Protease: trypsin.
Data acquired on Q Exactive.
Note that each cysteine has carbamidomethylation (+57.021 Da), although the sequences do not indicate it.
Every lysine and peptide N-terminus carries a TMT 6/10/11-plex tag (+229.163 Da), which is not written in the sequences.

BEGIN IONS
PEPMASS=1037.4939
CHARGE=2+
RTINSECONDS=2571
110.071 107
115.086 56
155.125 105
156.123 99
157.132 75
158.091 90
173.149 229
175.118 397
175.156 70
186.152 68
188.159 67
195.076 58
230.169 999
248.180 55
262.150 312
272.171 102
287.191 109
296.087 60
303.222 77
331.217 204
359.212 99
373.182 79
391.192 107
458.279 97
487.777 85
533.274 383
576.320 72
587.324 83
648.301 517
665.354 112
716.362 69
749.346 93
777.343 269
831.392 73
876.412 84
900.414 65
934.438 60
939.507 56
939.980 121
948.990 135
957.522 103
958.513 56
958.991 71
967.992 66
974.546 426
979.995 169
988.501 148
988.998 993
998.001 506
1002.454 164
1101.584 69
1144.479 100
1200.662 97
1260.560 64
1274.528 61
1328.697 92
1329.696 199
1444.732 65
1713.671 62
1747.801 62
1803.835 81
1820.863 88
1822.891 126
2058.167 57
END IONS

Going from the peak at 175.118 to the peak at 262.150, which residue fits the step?
Difference 87.032, in line with serine (S) (residue mass 87.032).

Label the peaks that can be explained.
ion	m/z
y1-NH3	158.09
y1	175.12
whole tag	230.17
y2	262.15
a1	303.22
b1	331.22
y3-H2O	373.18
y3	391.19
b3	533.27
b4	648.30
a5	749.35
b5	777.34
b6	876.41
y6-NH3	957.52
y6	974.55
parent-H3PO4(2+)	988.50
b8-H3PO4	1002.45
y10-H3PO4	1328.70

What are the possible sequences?
  TSDDEVGS[Phospho]PKEESR (0.99)

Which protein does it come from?
Aftiphilin (AFTPH, Q6ULP2), residues 375 to 388.

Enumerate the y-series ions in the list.
y1, y2, y3 and y6.

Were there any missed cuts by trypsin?
Yes; the enzyme missed 1, after K10.

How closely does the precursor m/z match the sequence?
The deviation from the calculated m/z of 1037.4907 is +3.1 ppm.